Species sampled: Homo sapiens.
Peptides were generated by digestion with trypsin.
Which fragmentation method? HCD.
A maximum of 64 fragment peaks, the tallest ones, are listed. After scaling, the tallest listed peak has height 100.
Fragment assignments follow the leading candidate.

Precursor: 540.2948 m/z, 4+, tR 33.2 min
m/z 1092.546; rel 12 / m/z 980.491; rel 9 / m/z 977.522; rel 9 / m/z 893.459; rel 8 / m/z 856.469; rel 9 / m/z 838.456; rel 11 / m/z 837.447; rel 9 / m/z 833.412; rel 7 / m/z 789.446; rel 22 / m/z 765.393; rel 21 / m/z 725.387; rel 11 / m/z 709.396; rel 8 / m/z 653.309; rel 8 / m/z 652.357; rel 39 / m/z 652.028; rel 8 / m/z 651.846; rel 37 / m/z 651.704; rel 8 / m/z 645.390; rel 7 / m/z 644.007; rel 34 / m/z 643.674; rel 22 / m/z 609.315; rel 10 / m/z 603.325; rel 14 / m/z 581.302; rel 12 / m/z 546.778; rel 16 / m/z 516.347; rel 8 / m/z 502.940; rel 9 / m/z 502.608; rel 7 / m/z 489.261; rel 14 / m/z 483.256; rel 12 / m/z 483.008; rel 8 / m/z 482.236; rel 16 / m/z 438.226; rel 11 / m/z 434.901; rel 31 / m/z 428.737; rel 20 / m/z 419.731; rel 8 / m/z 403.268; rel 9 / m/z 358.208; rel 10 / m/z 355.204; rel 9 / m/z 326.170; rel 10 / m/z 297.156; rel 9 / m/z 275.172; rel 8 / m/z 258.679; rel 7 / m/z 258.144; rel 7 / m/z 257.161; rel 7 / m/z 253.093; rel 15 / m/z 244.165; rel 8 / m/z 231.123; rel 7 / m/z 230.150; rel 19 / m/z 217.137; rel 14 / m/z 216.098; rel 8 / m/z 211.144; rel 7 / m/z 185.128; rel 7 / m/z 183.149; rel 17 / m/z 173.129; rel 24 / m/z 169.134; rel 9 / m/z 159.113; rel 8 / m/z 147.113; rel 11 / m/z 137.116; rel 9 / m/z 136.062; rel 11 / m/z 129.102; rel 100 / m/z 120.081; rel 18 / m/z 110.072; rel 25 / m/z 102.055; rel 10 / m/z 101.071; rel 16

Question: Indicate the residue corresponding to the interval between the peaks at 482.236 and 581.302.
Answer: The interval measures 99.066 and matches valine (V), residue mass 99.068.

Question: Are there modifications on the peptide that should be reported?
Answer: No modifications to list.

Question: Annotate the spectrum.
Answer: y1+ = 147.113; y2+ = 275.172; y3+ = 403.268; y4+ = 516.347; y4++ = 258.679; y5+ = 645.390; y7+ = 789.446; y9+ = 977.522; y9++ = 489.261; y10+ = 1092.546; y10++ = 546.778; y11++ = 603.325; y12++ = 651.846; y12+++ = 434.901; y13++ = 725.387; y17+++ = 643.674; y17++++ = 483.008; b2+ = 230.150; b4+ = 482.236; b5+ = 581.302; b6+ = 709.396; b6++ = 355.204; b7+ = 856.469; b7++ = 428.737; y1-H2O+ = 129.102; y2-H2O+ = 257.161; y2-NH3+ = 258.144; y6-NH3++ = 358.208; b7-H2O+ = 838.456; b7-H2O++ = 419.731; int. PL-CO = 183.149; int. PL = 211.144; int. HD = 253.093; int. PLD = 326.170; Imm-Q = 101.071; Imm-E = 102.055; Imm-H = 110.072; Imm-F = 120.081; y17++++ iso1 = 483.256; y17+++ iso1 = 644.007

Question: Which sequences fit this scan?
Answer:
1. TKHDVKFPLDSTGSELKQK (confident)